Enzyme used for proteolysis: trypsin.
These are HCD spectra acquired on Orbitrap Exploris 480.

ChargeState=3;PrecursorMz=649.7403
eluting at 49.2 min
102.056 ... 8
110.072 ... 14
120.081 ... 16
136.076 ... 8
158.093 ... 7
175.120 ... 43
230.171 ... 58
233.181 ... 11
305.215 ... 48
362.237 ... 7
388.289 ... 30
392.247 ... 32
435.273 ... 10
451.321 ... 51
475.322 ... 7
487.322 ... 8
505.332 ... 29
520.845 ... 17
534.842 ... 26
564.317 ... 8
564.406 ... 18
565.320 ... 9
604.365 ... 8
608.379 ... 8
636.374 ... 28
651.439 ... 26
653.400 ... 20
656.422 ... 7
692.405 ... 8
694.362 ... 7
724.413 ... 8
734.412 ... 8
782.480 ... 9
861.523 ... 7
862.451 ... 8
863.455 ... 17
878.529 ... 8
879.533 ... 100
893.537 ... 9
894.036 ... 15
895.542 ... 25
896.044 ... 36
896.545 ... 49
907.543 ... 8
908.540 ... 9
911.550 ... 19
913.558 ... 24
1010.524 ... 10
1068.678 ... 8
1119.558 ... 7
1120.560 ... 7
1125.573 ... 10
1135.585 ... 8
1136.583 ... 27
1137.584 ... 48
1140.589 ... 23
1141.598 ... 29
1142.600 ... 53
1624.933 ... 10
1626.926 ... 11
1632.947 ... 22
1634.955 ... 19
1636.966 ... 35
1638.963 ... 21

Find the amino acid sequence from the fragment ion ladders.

Since the precursor at m/z 649.7403 has charge 3+, its neutral mass is 1946.199 Da.

The y ions, taken from the C-terminus, build up from water plus a proton (19.018):
y1 451.321: +432.303 = K(+304.21)
y2 564.406: +113.085 = L/I
y3 651.439: +87.033 = S
y4 782.480: +131.041 = M
y5 879.533: +97.053 = P
Gap from the last y ion to MH+: 1067.67 = an unresolved gap

Starting from a proton (1.007), the b series reads from the N-terminus:
b1 392.247: +391.240 = S with the terminal +304.21
b2 505.332: +113.085 = L/I
b3 636.374: +131.042 = M
b4 1068.678: +432.304 = K(+304.21)

matched_peptide = (+304.21)-SIMK(+304.21)PMSLK(+304.21); calculated_mass = 1946.188 Da. Caveat: nothing in these steps tells L from I.

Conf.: 99%
Peak identities: 305.215 is tag ion; 392.247 is b(1); 451.321 is y(1); 487.322 is b(2)-H2O; 505.332 is b(2); 534.842 is b(4)++; 564.406 is y(2); 608.379 is a(3); 636.374 is b(3); 651.439 is y(3); 656.422 is y(6)++; 692.405 is b(7)++; 782.480 is y(4); 861.523 is y(5)-H2O; 879.533 is y(5); 1068.678 is b(4)